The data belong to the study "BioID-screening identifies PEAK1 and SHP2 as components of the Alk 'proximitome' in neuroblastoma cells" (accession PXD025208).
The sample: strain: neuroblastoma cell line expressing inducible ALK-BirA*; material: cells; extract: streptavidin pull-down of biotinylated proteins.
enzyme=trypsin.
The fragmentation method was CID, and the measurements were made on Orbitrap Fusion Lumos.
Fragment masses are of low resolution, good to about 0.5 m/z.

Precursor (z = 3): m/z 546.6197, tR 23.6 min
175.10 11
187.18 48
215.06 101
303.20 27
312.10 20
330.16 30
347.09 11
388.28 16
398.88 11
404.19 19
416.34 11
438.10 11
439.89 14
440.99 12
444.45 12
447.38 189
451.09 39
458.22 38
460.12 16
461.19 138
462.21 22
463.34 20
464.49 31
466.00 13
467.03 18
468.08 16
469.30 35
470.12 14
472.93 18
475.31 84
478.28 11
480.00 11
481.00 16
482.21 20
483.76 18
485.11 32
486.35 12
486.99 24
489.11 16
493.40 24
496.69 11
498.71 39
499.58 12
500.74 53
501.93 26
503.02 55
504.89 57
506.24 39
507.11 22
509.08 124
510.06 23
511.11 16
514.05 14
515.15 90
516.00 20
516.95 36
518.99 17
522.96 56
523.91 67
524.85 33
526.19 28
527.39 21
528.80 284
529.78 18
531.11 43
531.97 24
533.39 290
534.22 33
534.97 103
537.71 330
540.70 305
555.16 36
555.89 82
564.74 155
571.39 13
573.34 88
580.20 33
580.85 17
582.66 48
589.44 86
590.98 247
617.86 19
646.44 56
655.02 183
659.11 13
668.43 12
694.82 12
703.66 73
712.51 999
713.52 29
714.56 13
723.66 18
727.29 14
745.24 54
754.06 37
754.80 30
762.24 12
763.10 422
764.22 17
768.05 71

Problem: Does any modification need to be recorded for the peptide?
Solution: Yes. What should be reported: a TMTpro tag on K8.

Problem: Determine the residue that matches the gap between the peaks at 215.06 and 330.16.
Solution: Gap 115.10: aspartate (D), residue mass 115.03.

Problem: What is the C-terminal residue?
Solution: Arginine (R).

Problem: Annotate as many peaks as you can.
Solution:
ion	m/z
y2 +QR	303.20
y4 +GT	461.19
y5++ +K(tmtpro)	447.38
y6++ +D	504.89
y7++ +G	533.39
y8++ +D	590.98
y9++ +Q	655.02
y10++ +D	712.51
y10+++	475.31
y11++ +T	763.10
y11+++	509.08
b2 +IT	215.06
b3 +D	330.16
b4 +Q	458.22
b5 +D	573.34
b7 +GD	745.24
b8++ +K(tmtpro)	589.44
a2	187.18
parent-H2O+++	540.70
y4 isotope	462.21

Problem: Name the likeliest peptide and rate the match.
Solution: ITDQDGDK(tmtpro)GTQR, probability 99%

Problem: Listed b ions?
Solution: b2, b3, b4, b5, b7 and b8.

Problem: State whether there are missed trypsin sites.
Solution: The chain stayed uncut after K8, which makes 1.